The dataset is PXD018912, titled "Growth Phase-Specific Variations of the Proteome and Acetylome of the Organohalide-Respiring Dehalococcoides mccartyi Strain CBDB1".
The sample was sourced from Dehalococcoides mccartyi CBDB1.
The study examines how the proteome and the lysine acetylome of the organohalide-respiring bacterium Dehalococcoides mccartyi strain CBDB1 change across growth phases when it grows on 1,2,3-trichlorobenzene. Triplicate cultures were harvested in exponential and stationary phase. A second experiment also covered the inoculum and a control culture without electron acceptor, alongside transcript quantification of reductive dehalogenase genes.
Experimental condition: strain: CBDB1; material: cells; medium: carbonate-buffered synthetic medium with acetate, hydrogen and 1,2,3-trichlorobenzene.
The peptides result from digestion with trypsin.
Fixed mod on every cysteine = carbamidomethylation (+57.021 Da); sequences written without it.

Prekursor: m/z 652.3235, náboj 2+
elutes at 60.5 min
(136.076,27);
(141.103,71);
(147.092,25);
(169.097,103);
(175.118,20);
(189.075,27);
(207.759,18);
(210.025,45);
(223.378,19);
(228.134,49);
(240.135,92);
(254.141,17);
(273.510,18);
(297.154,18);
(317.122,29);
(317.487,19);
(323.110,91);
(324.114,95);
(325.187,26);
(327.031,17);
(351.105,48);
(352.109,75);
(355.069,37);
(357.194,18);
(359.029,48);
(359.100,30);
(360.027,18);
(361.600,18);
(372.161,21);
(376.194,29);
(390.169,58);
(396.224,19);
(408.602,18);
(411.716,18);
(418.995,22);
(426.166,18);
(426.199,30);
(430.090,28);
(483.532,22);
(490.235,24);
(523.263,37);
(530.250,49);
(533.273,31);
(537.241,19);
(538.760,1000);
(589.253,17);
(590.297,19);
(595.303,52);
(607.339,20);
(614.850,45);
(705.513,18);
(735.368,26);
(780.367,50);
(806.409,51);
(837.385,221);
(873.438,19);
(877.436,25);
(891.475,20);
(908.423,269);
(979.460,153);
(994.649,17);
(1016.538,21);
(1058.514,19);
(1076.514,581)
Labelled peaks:
175.12 y1 +R
376.19 y3 +NS
523.26 y4 +F
780.37 y6 +EQ
837.39 y7 +G
908.42 y8 +A
979.46 y9 +A
490.24 y9++
1076.51 y10 +P
538.76 y10++
595.30 y11++ +I
228.13 b2 +[Carbamyl]-AI
325.19 b3 +P
396.22 b4 +A
530.25 y10-NH3++
141.10 int PA-CO
169.10 int PA
240.14 int PAA
297.15 int PAAG
426.20 int PAAGE
ID: [Carbamyl]-AIPAAGEQFNSR (85%)
Elemental formula: C55H86N18O19
Calculated monoisotopic mass: 1302.6317 Da
Precursor mass error: +0.6 ppm
Explained intensity: 69%
Cleavages seen: 9 of 11
Protein: Protein GrpE (grpE, A0A916KN20)
Location: 125-136
Organism: Dehalococcoides mccartyi
Neutral mass: 1302.632 Da